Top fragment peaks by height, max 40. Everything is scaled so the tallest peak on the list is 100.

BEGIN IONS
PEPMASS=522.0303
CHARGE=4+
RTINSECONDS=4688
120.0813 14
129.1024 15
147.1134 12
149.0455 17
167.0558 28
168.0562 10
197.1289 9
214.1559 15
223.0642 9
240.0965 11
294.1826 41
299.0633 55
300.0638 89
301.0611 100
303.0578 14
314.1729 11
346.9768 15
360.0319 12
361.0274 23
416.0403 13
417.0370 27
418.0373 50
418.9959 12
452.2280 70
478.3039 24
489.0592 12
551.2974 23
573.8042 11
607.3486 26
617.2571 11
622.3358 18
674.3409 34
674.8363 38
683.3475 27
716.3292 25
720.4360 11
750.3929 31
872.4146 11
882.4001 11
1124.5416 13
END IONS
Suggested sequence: QINKPRPVDDSDLEAIFK 0.90
Chemical formula: C92H149N25O30
Error: +0.9 ppm
Bonds covered: 6 of 17
Labelled peaks: 147.11 is y1; 294.18 is y2; 478.30 is y4; 607.35 is y5; 720.44 is y6; 674.84 is y12(2+); 683.35 is b12(2+); 129.10 is y1-H2O; 573.80 is b10-NH3(2+); 674.34 is b12-H2O(2+); 214.16 is a2; 314.17 is int(LEA); 120.08 is immonium F

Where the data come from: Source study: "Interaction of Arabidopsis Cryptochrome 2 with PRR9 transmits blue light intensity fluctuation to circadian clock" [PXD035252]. The sample is from Arabidopsis thaliana. Experimental condition: genotype: PRR9:PRR9-GFP transgenic; material: seedlings; treatment: blue light 40 µmol m-2 s-1; time: 5 h blue light from ZT0 (ZT5); medium: MS medium with 3% sucrose; extract: GFP-Trap immunoprecipitation of PRR9-GFP, on-bead trypsin digest. The protease used was trypsin. Measured on Orbitrap Fusion Lumos (HCD).